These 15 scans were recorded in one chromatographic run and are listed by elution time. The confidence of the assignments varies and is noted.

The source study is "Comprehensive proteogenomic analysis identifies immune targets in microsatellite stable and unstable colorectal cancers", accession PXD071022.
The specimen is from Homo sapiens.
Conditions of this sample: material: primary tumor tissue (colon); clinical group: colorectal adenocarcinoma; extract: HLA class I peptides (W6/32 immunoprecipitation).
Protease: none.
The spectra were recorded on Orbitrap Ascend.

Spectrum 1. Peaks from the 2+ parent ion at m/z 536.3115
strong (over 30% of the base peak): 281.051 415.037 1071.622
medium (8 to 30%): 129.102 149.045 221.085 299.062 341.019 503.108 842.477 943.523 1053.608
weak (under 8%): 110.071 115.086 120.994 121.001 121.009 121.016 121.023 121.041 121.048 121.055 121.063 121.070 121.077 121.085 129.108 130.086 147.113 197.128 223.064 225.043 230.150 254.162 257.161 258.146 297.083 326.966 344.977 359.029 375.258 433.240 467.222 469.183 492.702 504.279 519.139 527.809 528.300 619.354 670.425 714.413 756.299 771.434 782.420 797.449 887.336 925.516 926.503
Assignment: KTAGPIASAQK
Posterior probability: 90%
Elemental formula: C46H82N14O15
Calculated mass: 1070.6084 Da
Explained intensity: 39%
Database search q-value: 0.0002
Peaks accounted for: 147.113 -> y1, 433.240 -> y4, 504.279 -> y5, 714.413 -> y7, 771.434 -> y8, 842.477 -> y9, 943.523 -> y10, 230.150 -> b2, 797.449 -> b9, 925.516 -> b10, 129.102 -> y1-H2O, 130.086 -> y1-NH3, 257.161 -> y2-H2O, 258.146 -> y2-NH3, 926.503 -> y10-NH3, 1071.622 -> precursor

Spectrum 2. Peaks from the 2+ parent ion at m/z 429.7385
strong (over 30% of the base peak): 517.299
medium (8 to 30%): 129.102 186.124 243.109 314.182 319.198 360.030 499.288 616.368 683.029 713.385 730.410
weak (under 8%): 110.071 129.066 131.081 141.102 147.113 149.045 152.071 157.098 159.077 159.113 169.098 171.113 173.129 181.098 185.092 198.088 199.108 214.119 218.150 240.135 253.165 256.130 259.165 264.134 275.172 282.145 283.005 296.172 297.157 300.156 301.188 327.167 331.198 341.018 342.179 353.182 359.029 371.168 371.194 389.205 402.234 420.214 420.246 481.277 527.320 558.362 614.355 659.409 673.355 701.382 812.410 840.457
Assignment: GANVPTTAK
Posterior probability: 99%
Elemental formula: C36H63N11O13
Calculated mass: 857.4607 Da
Explained intensity: 70%
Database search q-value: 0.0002
Peaks accounted for: 147.113 -> y1, 218.150 -> y2, 319.198 -> y3, 420.246 -> y4, 517.299 -> y5, 616.368 -> y6, 730.410 -> y7, 129.066 -> b2, 243.109 -> b3, 342.179 -> b4, 129.102 -> y1-H2O, 301.188 -> y3-H2O, 402.234 -> y4-H2O, 499.288 -> y5-H2O, 713.385 -> y7-NH3, 314.182 -> a4, 171.113 -> internal-PT-CO, 181.098 -> internal-PT-H2O, 186.124 -> internal-NV-CO, 199.108 -> internal-PT, 214.119 -> internal-NV, 282.145 -> internal-PTT-H2O, 300.156 -> internal-PTT, 371.194 -> internal-PTTA

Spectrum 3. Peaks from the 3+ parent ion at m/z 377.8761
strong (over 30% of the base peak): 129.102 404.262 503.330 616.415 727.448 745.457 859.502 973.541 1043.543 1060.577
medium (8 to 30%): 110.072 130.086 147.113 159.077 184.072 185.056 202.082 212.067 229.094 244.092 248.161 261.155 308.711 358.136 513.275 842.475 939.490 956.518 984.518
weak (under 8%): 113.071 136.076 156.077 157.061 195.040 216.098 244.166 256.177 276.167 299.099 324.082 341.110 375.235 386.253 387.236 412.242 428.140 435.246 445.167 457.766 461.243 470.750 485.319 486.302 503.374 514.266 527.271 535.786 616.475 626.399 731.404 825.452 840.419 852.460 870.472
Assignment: ASNNELVRTK
Posterior probability: 99%
Elemental formula: C46H82N16O17
Calculated mass: 1130.6044 Da
Explained intensity: 76%
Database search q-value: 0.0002
Peaks accounted for: 147.113 -> y1, 248.161 -> y2, 404.262 -> y3, 503.330 -> y4, 616.415 -> y5, 308.711 -> y5++, 745.457 -> y6, 859.502 -> y7, 973.541 -> y8, 1060.577 -> y9, 159.077 -> b2, 129.102 -> y1-H2O, 130.086 -> y1-NH3, 386.253 -> y3-H2O, 387.236 -> y3-NH3, 485.319 -> y4-H2O, 486.302 -> y4-NH3, 727.448 -> y6-H2O, 842.475 -> y7-NH3, 956.518 -> y8-NH3, 1043.543 -> y9-NH3, 184.072 -> internal-SN-H2O, 202.082 -> internal-SN, 216.098 -> internal-NE-CO, 229.094 -> internal-NN, 244.092 -> internal-NE, 256.177 -> internal-VR, 358.136 -> internal-NNE, 445.167 -> internal-SNNE

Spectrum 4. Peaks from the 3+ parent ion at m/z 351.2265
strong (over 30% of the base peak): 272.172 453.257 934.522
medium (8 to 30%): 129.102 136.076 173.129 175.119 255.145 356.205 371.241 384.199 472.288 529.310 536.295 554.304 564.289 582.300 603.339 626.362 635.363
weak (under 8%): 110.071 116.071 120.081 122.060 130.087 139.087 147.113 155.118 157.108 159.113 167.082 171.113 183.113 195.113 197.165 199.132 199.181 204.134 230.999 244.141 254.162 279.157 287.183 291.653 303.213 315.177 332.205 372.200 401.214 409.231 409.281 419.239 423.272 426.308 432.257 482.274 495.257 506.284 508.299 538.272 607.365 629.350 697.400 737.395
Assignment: KIIAPPERK
Posterior probability: 90%
Elemental formula: C48H86N14O12
Calculated mass: 1050.6550 Da
Explained intensity: 13%
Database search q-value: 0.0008
Peaks accounted for: 147.113 -> y1, 303.213 -> y2, 432.257 -> y3, 529.310 -> y4, 626.362 -> y5, 697.400 -> y6, 426.308 -> b4, 129.102 -> y1-H2O, 130.087 -> y1-NH3, 409.281 -> b4-NH3

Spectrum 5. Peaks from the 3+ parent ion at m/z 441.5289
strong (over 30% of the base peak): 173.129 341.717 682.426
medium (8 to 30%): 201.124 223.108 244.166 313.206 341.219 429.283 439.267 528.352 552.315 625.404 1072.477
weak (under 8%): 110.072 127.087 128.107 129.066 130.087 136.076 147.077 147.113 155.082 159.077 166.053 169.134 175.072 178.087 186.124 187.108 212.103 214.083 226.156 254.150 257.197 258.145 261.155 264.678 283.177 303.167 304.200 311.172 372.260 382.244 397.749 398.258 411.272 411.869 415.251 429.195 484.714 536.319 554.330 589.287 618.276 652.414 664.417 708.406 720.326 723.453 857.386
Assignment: SYSQHMNHRY
Posterior probability: 90%
Elemental formula: C56H79N19O17S
Calculated mass: 1321.5622 Da
Explained intensity: 7%
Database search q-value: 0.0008
Peaks accounted for: 589.287 -> y4, 720.326 -> y5, 857.386 -> y6, 429.195 -> y6++, 1072.477 -> y8, 618.276 -> y9++, 484.714 -> y7-NH3++, 223.108 -> a2, 110.072 -> imm H, 136.076 -> imm Y

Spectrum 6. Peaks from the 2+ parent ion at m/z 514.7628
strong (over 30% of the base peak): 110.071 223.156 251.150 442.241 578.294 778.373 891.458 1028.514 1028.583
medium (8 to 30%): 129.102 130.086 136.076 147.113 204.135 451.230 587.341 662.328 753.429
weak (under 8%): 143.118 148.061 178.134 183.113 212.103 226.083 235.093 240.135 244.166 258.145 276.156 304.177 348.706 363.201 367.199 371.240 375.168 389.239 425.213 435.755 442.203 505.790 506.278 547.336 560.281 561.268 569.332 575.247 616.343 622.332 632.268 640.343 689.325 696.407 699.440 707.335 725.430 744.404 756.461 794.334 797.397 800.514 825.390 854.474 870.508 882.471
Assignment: HIAEPNYGK
Posterior probability: 99%
Elemental formula: C46H69N13O14
Calculated mass: 1027.5087 Da
Explained intensity: 67%
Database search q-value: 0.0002
Peaks accounted for: 147.113 -> y1, 204.135 -> y2, 367.199 -> y3, 578.294 -> y5, 707.335 -> y6, 778.373 -> y7, 891.458 -> y8, 251.150 -> b2, 451.230 -> b4, 662.328 -> b6, 825.390 -> b7, 129.102 -> y1-H2O, 130.086 -> y1-NH3, 561.268 -> y5-NH3, 689.325 -> y6-H2O, 304.177 -> b3-H2O, 223.156 -> a2, 797.397 -> a7, 1028.514 -> precursor, 212.103 -> internal-PN, 375.168 -> internal-PNY, 110.071 -> imm H, 136.076 -> imm Y
Another precursor seems to contribute: GTNGPVDLKK, 2+, precursor 514.79. Ions: 699.440 -> y6, 756.461 -> y7, 870.508 -> y8, 882.471 -> b9

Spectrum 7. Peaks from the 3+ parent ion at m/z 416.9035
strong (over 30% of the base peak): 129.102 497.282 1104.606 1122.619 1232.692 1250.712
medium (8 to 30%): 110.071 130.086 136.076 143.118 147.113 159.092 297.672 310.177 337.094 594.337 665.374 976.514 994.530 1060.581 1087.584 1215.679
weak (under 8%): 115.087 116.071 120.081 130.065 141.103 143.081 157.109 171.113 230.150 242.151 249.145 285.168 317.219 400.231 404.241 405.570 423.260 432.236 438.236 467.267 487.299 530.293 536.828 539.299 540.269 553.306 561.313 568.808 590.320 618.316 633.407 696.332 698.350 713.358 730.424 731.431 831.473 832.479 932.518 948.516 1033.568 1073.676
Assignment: KSTTTGHLIYK
Posterior probability: 90%
Elemental formula: C56H93N15O17
Calculated mass: 1247.6874 Da
Explained intensity: 17%
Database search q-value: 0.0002
Peaks accounted for: 147.113 -> y1, 310.177 -> y2, 423.260 -> y3, 730.424 -> y6, 831.473 -> y7, 932.518 -> y8, 1033.568 -> y9, 713.358 -> b7, 129.102 -> y1-H2O, 130.086 -> y1-NH3, 696.332 -> b7-NH3, 110.071 -> imm H, 136.076 -> imm Y

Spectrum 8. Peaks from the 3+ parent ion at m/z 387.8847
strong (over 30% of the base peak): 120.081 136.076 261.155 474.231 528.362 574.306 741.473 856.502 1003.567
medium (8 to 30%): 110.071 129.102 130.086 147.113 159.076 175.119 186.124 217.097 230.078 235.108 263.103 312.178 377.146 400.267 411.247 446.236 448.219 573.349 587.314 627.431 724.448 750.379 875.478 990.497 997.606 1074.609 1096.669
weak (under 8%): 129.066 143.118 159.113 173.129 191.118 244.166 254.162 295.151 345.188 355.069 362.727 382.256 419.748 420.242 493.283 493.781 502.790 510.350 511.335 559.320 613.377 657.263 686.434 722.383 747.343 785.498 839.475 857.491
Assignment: SAFDNVPRKK
Posterior probability: 99%
Elemental formula: C51H84N16O15
Calculated mass: 1160.6302 Da
Explained intensity: 51%
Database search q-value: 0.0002
Peaks accounted for: 147.113 -> y1, 528.362 -> y4, 627.431 -> y5, 741.473 -> y6, 856.502 -> y7, 1003.567 -> y8, 1074.609 -> y9, 159.076 -> b2, 129.102 -> y1-H2O, 130.086 -> y1-NH3, 510.350 -> y4-H2O, 511.335 -> y4-NH3, 724.448 -> y6-NH3, 362.727 -> y6-NH3++, 839.475 -> y7-NH3, 419.748 -> y7-H2O++, 420.242 -> y7-NH3++, 493.283 -> y8-H2O++, 230.078 -> internal-DN, 235.108 -> internal-FD-CO, 254.162 -> internal-PR, 263.103 -> internal-FD, 377.146 -> internal-FDN, 382.256 -> internal-PRK, 120.081 -> imm F

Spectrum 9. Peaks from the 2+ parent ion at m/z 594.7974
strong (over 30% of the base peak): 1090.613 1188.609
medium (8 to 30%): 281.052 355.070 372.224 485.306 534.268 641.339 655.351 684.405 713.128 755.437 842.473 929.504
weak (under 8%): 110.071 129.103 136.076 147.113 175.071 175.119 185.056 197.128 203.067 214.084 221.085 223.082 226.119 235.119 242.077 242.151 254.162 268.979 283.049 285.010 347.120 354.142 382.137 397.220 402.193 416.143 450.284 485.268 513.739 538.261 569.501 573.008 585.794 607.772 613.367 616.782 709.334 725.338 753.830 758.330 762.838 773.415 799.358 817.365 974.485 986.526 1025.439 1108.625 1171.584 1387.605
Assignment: DSGSSAAQLPQK
Posterior probability: 99%
Elemental formula: C48H81N15O20
Calculated mass: 1187.5782 Da
Explained intensity: 28%
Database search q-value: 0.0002
Peaks accounted for: 147.113 -> y1, 372.224 -> y3, 485.306 -> y4, 613.367 -> y5, 684.405 -> y6, 755.437 -> y7, 842.473 -> y8, 929.504 -> y9, 986.526 -> y10, 203.067 -> b2, 347.120 -> b4, 817.365 -> b9, 129.103 -> y1-H2O, 185.056 -> b2-H2O, 242.077 -> b3-H2O, 416.143 -> b5-H2O, 799.358 -> b9-H2O, 175.071 -> a2, 585.794 -> precursor-H2O++

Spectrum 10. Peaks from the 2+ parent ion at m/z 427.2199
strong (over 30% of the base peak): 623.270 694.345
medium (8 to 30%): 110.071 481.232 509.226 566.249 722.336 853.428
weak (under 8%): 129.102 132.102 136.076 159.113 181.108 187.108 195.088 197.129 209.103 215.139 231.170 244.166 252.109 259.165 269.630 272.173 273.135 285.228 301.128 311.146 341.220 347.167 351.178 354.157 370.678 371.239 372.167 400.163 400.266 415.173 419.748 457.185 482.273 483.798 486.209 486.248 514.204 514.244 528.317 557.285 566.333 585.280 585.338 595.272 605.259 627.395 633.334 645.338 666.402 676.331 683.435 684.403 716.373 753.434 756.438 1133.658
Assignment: HAYHGGVL
Posterior probability: 99%
Elemental formula: C39H56N12O10
Calculated mass: 852.4242 Da
Explained intensity: 82%
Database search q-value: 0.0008
Peaks accounted for: 132.102 -> y1, 231.170 -> y2, 482.273 -> y5, 645.338 -> y6, 716.373 -> y7, 209.103 -> b2, 372.167 -> b3, 509.226 -> b4, 566.249 -> b5, 623.270 -> b6, 722.336 -> b7, 354.157 -> b3-H2O, 605.259 -> b6-H2O, 181.108 -> a2, 481.232 -> a4, 595.272 -> a6, 694.345 -> a7, 853.428 -> precursor, 195.088 -> internal-HG, 252.109 -> internal-HGG, 273.135 -> internal-YH-CO, 301.128 -> internal-YH, 351.178 -> internal-HGGV, 415.173 -> internal-YHGG, 110.071 -> imm H, 136.076 -> imm Y

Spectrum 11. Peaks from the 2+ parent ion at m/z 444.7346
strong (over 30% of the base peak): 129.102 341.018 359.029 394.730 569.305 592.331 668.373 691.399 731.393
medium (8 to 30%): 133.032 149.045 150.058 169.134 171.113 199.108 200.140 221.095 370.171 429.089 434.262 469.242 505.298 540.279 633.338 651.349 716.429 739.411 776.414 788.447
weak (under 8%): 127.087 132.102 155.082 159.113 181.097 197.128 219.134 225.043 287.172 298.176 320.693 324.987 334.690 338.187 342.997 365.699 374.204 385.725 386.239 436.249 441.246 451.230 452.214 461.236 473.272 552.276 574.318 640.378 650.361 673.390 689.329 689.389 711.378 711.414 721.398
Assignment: KAPGTNVAM
Posterior probability: 99%
Elemental formula: C37H65N11O12S
Calculated mass: 887.4535 Da
Explained intensity: 21%
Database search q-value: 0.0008
Peaks accounted for: 150.058 -> y1, 221.095 -> y2, 689.329 -> y7, 200.140 -> b2, 569.305 -> b6, 668.373 -> b7, 334.690 -> b7++, 739.411 -> b8, 552.276 -> b6-NH3, 650.361 -> b7-H2O, 651.349 -> b7-NH3, 721.398 -> b8-H2O, 640.378 -> a7, 711.414 -> a8

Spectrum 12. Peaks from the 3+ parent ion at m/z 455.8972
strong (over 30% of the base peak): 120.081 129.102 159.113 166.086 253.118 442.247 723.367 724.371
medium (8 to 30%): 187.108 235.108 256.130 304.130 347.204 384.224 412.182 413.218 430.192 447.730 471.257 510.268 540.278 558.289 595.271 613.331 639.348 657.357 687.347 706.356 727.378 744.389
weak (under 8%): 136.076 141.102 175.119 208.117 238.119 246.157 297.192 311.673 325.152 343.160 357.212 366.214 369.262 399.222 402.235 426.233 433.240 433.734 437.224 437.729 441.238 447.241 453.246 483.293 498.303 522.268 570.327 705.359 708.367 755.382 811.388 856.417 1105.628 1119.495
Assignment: RVIEDNEYTAR
Posterior probability: 99%
Elemental formula: C57H92N18O21
Calculated mass: 1364.6684 Da
Explained intensity: 21%
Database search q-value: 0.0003
Peaks accounted for: 175.119 -> y1, 246.157 -> y2, 347.204 -> y3, 510.268 -> y4, 369.262 -> b3, 498.303 -> b4, 613.331 -> b5, 727.378 -> b6, 856.417 -> b7, 120.081 -> b2-NH3++, 136.076 -> imm Y
Another precursor seems to contribute: SVKPASSSF, 2+, precursor 455.24. Ions: 166.086 -> y1, 187.108 -> b2, 253.118 -> y2, 483.293 -> b5, 570.327 -> b6, 595.271 -> y6, 657.357 -> b7, 723.367 -> y7, 744.389 -> b8

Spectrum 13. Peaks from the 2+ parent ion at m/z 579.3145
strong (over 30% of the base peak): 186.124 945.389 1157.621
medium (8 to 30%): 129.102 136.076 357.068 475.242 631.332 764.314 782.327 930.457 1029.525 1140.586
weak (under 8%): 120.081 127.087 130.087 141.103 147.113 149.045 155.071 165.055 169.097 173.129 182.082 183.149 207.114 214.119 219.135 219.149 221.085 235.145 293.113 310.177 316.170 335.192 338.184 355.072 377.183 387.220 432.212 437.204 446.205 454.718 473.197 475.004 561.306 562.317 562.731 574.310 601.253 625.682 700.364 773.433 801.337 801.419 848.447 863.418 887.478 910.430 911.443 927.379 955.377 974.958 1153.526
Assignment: KVETFSGVYK
Posterior probability: 80%
Other contenders: KVTEGSFVYK 10%
The evidence is split between these peptides.
Peaks accounted for, assuming the first: 147.113 -> y1, 310.177 -> y2, 700.364 -> y6, 801.419 -> y7, 930.457 -> y8, 1029.525 -> y9, 848.447 -> b8, 129.102 -> y1-H2O, 130.087 -> y1-NH3, 1157.621 -> precursor, 120.081 -> imm F, 136.076 -> imm Y

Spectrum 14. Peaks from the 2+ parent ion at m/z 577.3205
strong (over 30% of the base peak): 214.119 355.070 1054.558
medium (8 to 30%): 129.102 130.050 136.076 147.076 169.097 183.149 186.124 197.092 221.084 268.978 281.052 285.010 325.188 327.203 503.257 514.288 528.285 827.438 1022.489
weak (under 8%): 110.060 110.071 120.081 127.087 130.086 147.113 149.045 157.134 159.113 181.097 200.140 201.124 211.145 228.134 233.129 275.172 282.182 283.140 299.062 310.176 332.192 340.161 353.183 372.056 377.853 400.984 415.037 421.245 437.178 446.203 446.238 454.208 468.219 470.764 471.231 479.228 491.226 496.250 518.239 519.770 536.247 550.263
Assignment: VNLPINGNGKQ
Posterior probability: 99%
Elemental formula: C49H84N16O16
Calculated mass: 1152.6251 Da
Explained intensity: 47%
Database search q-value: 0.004
Peaks accounted for: 147.076 -> y1, 275.172 -> y2, 332.192 -> y3, 446.238 -> y4, 503.257 -> y5, 827.438 -> y8, 470.764 -> y9++, 1054.558 -> y10, 214.119 -> b2, 327.203 -> b3, 130.050 -> y1-NH3, 197.092 -> b2-NH3, 310.176 -> b3-NH3, 186.124 -> a2, 183.149 -> internal-LP-CO, 200.140 -> internal-NL-CO, 211.145 -> internal-LP, 228.134 -> internal-NL, 325.188 -> internal-NLP, 496.250 -> internal-PINGN

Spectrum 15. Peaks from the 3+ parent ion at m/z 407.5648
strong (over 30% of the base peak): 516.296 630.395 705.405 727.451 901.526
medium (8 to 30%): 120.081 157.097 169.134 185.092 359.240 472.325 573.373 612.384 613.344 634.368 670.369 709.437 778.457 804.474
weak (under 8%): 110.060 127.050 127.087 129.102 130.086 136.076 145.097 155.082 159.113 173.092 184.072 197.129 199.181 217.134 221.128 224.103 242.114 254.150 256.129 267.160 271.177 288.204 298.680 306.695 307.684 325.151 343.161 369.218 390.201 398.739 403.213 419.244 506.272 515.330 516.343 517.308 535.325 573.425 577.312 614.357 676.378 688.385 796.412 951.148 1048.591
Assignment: ATFPVAPRYAK
Posterior probability: 99%
Elemental formula: C58H89N15O14
Calculated mass: 1219.6713 Da
Explained intensity: 24%
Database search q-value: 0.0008
Peaks accounted for: 634.368 -> y5, 705.405 -> y6, 804.474 -> y7, 901.526 -> y8, 1048.591 -> y9, 173.092 -> b2, 129.102 -> y1-H2O, 130.086 -> y1-NH3, 155.082 -> b2-H2O, 145.097 -> a2, 120.081 -> imm F, 136.076 -> imm Y